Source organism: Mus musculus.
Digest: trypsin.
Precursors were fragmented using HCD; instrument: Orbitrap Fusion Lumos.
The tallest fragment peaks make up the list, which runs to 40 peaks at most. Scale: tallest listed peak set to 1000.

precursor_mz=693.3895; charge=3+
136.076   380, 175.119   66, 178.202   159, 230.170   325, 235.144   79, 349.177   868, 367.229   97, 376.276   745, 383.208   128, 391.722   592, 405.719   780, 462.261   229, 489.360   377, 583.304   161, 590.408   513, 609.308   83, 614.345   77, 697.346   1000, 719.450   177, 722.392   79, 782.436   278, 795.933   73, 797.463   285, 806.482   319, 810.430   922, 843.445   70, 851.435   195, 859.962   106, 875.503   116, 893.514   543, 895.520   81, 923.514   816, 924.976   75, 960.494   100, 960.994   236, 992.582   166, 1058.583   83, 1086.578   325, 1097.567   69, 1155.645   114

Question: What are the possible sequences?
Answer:
1) [+229.1629]-HSENILYVSSETIK[+229.1629], 99%

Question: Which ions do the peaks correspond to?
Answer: 376.276: y1; 489.360: y2; 590.408: y3; 719.450: y4; 806.482: y5; 893.514: y6; 992.582: y7; 1155.645: y8; 367.229: b1; 583.304: b3; 697.346: b4; 349.177: b4++; 810.430: b5; 405.719: b5++; 923.514: b6; 462.261: b6++; 1086.578: b7; 875.503: y6-H2O; 782.436: a5; 895.520: a6; 1058.583: a7; 136.076: imm(Y); 230.170: intact tag
Further peaks fit a co-eluting peptide: [+229.1629]-YESLELC[+57.0215]RPVLQQGR/3 at m/z 693.04, with 175.119: y1; 609.308: b3; 722.392: b4; 797.463: y7; 851.435: b5